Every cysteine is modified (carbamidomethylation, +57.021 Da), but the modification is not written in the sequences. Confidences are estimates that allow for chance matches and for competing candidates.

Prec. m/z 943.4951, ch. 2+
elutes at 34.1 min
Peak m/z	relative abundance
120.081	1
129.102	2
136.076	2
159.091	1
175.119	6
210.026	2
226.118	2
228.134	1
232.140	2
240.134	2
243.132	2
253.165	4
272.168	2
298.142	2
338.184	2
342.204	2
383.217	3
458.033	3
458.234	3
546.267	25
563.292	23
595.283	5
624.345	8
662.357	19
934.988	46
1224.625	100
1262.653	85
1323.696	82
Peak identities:
| m/z | ion |
|---|---|
| 1224.625 | b11 |
| 1262.653 | y10 |
| 1323.696 | b12 |
| 934.988 | prec-NH3^2 |
| 546.267 | y4-NH3 |
| 563.292 | y4 |
| 662.357 | y5 |
| 624.345 | b6 |
| 175.119 | y1 |
| 253.165 | b2-NH3 |
| 226.118 | internal PQ |
| 342.204 | internal LEV |
| 338.184 | y2 |
| 136.076 | imm(Y) |
| 243.132 | internal LE |
| 120.081 | imm(F) |
| 228.134 | internal NL |
Interpretation: IREGPAPFNLEVPQYR (prob. 0.90)
Modified residues: none
Monoisotopic mass: 1884.9846 Da
Error: -4.8 ppm
Explained intensity: 94%
Backbone bonds with an ion: 5 of 15
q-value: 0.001
Source protein: Cytochrome b-c1 complex subunit Rieske, mitochondrial (PPAR00522_LOCUS325, A0A7S0UN45)
Position in protein: 228-243
Observed mass: 1884.976 Da
Residues whose order the peaks leave open: I1-A6, P7-E11, P13-Q14

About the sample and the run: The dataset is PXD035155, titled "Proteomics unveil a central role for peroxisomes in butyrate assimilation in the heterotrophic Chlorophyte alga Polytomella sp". The origin of the sample is Polytomella sp. SAG 198.80. Sample conditions: strain: SAG 198.80; material: cells; medium: HBP medium with butyrate (1 gC/L); time: exponential growth phase. The digest was prepared with trypsin. Data were collected on Q Exactive HF.